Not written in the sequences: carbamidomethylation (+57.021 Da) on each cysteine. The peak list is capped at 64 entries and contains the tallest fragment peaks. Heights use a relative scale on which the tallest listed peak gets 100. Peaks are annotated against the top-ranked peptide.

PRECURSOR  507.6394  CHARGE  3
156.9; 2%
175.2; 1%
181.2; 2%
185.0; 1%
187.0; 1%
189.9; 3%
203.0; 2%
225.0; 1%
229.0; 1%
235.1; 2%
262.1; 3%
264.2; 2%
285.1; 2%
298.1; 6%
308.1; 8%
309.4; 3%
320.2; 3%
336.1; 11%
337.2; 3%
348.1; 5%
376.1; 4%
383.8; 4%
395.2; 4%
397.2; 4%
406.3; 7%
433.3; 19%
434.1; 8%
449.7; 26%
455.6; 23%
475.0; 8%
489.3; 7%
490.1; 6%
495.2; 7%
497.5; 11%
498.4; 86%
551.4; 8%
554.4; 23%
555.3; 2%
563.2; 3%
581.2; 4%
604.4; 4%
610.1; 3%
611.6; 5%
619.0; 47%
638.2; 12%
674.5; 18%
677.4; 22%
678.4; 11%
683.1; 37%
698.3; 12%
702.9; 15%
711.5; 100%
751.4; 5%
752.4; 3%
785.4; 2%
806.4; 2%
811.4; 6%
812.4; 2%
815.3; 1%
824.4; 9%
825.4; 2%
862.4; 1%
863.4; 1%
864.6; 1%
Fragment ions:
mz,ion
711.5,y13^2+
619.0,y11^2+
683.1,y12^2+
554.4,y10^2+
455.6,y12^3+
433.3,y8^2+ or y4-NH3
702.9,y13-NH3^2+ or y13-H2O^2+
638.2,b6-H2O
383.8,y7^2+
604.4,y6
397.2,b4-NH3
320.2,y3-NH3
285.1,b3
ID: VGQEIEVR[+6.0201]PGIVSK[+4.0251]
Confidence: 99%
Mods: a heavy SILAC label on R8 and a SILAC label on K14
Chemical formula: C60[13C]6H111[2H]4N19O21
Calculated monoisotopic mass: 1519.8967 Da
Precursor error: -0.2 ppm
Share of listed intensity explained: 45%

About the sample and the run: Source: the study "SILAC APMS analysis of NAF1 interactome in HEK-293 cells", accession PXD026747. Species: Homo sapiens. Sample details: strain: Flp-In T-REx 293; material: cells; time: 3 h induction. Proteins were digested with trypsin. Run on LTQ Orbitrap Elite. Fragments were measured at unit resolution, so match them within 0.5 m/z.